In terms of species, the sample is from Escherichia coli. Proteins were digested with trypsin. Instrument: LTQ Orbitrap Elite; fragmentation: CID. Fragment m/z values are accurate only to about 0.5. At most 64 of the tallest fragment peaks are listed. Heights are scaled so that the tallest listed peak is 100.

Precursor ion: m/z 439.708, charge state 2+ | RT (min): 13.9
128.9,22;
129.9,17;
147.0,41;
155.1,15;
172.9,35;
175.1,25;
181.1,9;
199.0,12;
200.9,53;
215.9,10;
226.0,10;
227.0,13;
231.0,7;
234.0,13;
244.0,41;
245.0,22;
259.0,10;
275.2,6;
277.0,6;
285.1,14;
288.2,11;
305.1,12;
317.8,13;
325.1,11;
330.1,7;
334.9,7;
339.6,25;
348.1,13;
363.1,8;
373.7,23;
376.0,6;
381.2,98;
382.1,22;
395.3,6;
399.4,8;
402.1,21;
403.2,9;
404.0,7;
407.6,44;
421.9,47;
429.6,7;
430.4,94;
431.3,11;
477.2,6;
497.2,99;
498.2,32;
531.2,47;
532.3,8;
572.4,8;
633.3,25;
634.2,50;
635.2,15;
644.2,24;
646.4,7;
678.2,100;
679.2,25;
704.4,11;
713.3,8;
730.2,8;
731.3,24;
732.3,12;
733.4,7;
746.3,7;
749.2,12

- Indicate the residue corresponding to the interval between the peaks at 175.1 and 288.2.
  The observed gap, 113.1, agrees with the residue mass of leucine or isoleucine (L/I), 113.1.

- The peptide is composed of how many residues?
  The peptide has 7 residues.

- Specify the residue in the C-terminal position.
  Arginine, i.e. R.

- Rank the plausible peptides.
  AEM[+15.9949]ENLR
Confidence: almost certain

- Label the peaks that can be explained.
  y5 (678.2), prec-H2O²⁺ (430.4), b2 (200.9), y4 (531.2), a2 (172.9), y5²⁺ (339.6), y5 iso1 (679.2), y1 (175.1), y3 (402.1), b3 (348.1), y2 (288.2), y4 iso1 (532.3), b3-H2O (330.1), b4 (477.2)

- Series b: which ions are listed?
  b2, b3 and b4.